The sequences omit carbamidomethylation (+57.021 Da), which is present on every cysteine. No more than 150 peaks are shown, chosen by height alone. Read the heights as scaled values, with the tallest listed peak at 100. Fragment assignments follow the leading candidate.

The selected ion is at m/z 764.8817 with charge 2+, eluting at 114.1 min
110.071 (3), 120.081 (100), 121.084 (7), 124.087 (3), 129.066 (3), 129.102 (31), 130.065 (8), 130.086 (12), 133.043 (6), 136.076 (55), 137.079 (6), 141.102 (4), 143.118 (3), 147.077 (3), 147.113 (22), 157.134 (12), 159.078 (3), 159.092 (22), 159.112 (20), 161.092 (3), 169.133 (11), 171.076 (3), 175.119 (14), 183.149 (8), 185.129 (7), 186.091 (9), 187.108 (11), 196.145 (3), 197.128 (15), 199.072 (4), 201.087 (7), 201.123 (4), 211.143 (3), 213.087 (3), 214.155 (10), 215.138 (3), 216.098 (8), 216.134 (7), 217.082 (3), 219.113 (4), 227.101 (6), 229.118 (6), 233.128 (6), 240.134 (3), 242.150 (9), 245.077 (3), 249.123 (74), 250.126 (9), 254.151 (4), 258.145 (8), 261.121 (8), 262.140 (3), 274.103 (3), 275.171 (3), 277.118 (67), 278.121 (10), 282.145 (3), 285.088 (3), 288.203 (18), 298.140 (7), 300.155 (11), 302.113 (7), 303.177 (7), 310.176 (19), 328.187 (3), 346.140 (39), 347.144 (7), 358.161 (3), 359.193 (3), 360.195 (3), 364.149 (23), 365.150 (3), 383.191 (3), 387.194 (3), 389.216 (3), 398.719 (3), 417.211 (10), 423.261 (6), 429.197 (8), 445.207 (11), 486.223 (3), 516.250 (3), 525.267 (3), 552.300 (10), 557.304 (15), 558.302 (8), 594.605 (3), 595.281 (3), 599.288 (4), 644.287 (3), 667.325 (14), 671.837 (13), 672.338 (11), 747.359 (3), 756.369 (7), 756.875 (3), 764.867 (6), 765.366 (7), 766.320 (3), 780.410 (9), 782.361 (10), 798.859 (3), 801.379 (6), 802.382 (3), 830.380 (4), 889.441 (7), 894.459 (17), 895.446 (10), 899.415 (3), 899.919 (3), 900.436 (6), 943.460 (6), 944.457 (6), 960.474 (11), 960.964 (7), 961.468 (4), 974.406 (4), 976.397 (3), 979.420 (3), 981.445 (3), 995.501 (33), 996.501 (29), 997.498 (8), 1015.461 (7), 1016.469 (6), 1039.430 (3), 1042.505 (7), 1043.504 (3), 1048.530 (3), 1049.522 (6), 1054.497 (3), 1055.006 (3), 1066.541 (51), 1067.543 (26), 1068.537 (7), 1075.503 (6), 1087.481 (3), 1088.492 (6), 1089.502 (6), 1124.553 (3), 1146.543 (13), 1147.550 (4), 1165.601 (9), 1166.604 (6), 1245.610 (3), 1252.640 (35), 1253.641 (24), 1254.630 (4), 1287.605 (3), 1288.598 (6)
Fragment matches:
- F immonium, 120.081
- F immonium isotope, 121.084
- y1-18, 129.102
- y1-17, 130.086
- Y immonium, 136.076
- Y immonium isotope, 137.079
- y1, 147.113
- int(SV-28), 159.112
- int(SV), 187.108
- int(ES-18), 199.072
- int(ID-28), 201.123
- int(TN), 216.098
- int(ES), 217.082
- int(ID), 229.118
- int(SVA-18), 240.134
- int(DE), 245.077
- a2, 249.123
- a2 isotope, 250.126
- int(SVA), 258.145
- b2, 277.118
- b2 isotope, 278.121
- y2, 310.176
- b3-18, 346.140
- b3-18 isotope, 347.144
- int(IDE), 358.161
- int(SVAT), 359.193
- b3, 364.149
- b3 isotope, 365.150
- y3, 423.261
- b4-18, 445.207
- b5-18, 516.250
- y9-17(2+), 525.267
- y4, 552.300
- y5, 667.325
- parent-17(2+), 756.369
- parent-17(2+) isotope, 756.875
- y6, 780.410
- y7, 894.459
- y8, 995.501
- y8 isotope, 996.501
- y8 2nd isotope, 997.498
- y9-18, 1048.530
- y9-17, 1049.522
- y9, 1066.541
- y9 isotope, 1067.543
- y9 2nd isotope, 1068.537
- b10-18, 1088.492
- b10-18 isotope, 1089.502
- y10, 1165.601
- y10 isotope, 1166.604
- y11, 1252.640
- y11 isotope, 1253.641
Proposed peptide: FESVATNIDEIYK, 99%
Error: +2.1 ppm; Matched intensity: 61%; From protein: Structural maintenance of chromosomes protein 1A (SMC1A, Q14683); Protein's organism: Homo sapiens; Order taken from the database: F1-E2

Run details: The sample was taken from Homo sapiens. Experimental condition: material: peripheral blood mononuclear cell nuclear extract; treatment: none (nuclear proteome); extract: nuclear extract, FASP digest; method: label-free, SAX fractionation; fraction: SAX pH 3. Tandem mass spectra were obtained by HCD.